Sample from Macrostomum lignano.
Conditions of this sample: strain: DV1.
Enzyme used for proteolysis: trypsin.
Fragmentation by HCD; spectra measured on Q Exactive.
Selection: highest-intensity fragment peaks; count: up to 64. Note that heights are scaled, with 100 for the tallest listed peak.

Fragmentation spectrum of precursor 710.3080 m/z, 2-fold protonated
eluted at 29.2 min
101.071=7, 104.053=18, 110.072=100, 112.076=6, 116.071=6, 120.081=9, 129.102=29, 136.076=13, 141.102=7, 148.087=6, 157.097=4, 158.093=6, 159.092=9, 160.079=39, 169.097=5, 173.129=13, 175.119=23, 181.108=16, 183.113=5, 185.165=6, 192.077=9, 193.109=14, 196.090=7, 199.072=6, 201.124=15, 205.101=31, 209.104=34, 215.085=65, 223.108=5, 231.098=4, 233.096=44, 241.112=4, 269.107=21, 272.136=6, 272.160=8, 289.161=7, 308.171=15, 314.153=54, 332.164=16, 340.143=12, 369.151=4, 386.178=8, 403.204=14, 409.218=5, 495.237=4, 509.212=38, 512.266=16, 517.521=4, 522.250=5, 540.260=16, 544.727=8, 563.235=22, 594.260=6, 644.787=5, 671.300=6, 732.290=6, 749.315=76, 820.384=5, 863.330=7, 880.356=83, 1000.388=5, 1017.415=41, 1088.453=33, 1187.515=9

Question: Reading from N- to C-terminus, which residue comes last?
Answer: Arginine (R).

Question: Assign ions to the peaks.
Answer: 104.05 immonium M | 110.07 immonium H | 158.09 y1-NH3 | 159.09 immonium W | 173.13 int(TV-CO) | 175.12 y1 | 181.11 int(AH-CO) | 183.11 int(TV-H2O) | 201.12 int(TV) | 205.10 a2 | 209.10 int(AH) | 215.09 b2-H2O | 233.10 b2 | 241.11 int(HM-CO) | 269.11 int(HM) | 272.14 y2-NH3 | 272.16 int(TVA) | 289.16 y2 | 308.17 int(VAH) | 314.15 b3-H2O | 332.16 b3 | 340.14 int(AHM) | 386.18 y3-NH3 | 403.20 b4 | 409.22 int(TVAH) | 509.21 b8^2 | 512.27 a5 | 522.25 b5-H2O | 540.26 b5 | 544.73 y8^2 | 563.24 y4 | 594.26 y9^2 | 644.79 y10^2 | 671.30 b6 | 732.29 y5-NH3 | 749.32 y5 | 863.33 y6-NH3 | 880.36 y6 | 1000.39 y7-NH3 | 1017.42 b8 | 1088.45 y8 | 1187.52 y9

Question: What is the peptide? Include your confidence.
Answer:
* MTVAHMWC[Carbamidomethyl]NNR, probability 0.99

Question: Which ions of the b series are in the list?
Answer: b2, b3, b4, b5, b6 and b8.

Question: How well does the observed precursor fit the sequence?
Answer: Expected m/z 710.3076; deviation +0.6 ppm.

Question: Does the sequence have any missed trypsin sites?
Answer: There are none.

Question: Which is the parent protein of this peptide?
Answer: Cation_ATPase_N domain-containing protein (A0A1I8IUH4), residues 274 to 284 (other genes whose proteins hold it: 4).